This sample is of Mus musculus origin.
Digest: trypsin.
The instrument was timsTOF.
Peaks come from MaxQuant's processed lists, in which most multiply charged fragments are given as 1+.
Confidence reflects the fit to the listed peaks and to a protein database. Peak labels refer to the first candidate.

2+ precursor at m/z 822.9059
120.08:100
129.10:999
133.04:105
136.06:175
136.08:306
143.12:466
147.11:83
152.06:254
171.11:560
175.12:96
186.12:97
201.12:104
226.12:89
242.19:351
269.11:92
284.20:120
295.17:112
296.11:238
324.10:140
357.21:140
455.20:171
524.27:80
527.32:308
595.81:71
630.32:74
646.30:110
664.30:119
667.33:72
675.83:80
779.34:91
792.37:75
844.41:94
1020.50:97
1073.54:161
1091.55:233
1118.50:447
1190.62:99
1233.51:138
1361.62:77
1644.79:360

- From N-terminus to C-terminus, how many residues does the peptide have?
  14 residues in total.

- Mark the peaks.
  133.04	immonium C(cam)
136.08	immonium Y
143.12	a2
171.11	b2
201.12	int. TV
242.19	int. LK
284.20	b3
295.17	y2
296.11	int. C[Carbamidomethyl]Y-CO
324.10	int. C[Carbamidomethyl]Y
357.21	int. LKD
455.20	y3
527.32	b5
595.81	b11²⁺
664.30	int. PNDHTV
675.83	b12²⁺
792.37	y6
1073.54	b10-H2O
1091.55	b10
1118.50	y9
1190.62	b11
1233.51	y10
1361.62	y11

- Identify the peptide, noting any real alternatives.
  AVLKDPNDHTVC[Carbamidomethyl]YL
Match confidence: confident, 99%
Alternatives: none in contention

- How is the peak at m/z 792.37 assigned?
  mz=792.37; ion=y6; description=the last 6 residues (HTVCYL), charge 1+

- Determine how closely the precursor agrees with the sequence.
  Calculation gives m/z 822.9061, hence an error of -0.3 ppm.